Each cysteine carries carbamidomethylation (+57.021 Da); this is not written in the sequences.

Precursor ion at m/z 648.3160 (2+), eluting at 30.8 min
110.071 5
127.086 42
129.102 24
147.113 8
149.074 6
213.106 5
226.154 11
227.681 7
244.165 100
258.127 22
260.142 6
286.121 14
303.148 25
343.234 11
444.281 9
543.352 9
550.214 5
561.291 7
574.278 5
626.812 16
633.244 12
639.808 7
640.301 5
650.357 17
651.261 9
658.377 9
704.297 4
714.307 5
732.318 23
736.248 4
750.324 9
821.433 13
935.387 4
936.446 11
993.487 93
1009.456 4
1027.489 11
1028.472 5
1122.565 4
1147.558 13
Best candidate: MK(carb)GDYDVTVPK 85%
Modified residues: carbamylation on K2 | Theoretical neutral mass: 1294.6227 Da | Precursor mass error: -4.1 ppm | Source protein: Neuroblast differentiation-associated protein AHNAK (AHNAK, Q09666) | Location: 1465-1475 | Species: Homo sapiens | Neutral mass: 1294.617 Da
Fragment ions: y1-H2O 129.102; y1 147.113; y2-H2O 226.154; y2 244.165; b2-NH3 286.121; b2 303.148; y3 343.234; y4 444.281; y5 543.352; precursor-NH3²⁺ 639.808; y6 658.377; y7 821.433; b8-H2O 935.387; y9 993.487; y10-NH3 1147.558

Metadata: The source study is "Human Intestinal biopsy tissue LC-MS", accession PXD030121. The sample analysed here came from Homo sapiens. Sample details: material: colon biopsy tissue; clinical group: severe ulcerative colitis; treatment: none (no infliximab history). The proteins underwent trypsin digestion. Acquired on Orbitrap Exploris 480 with HCD.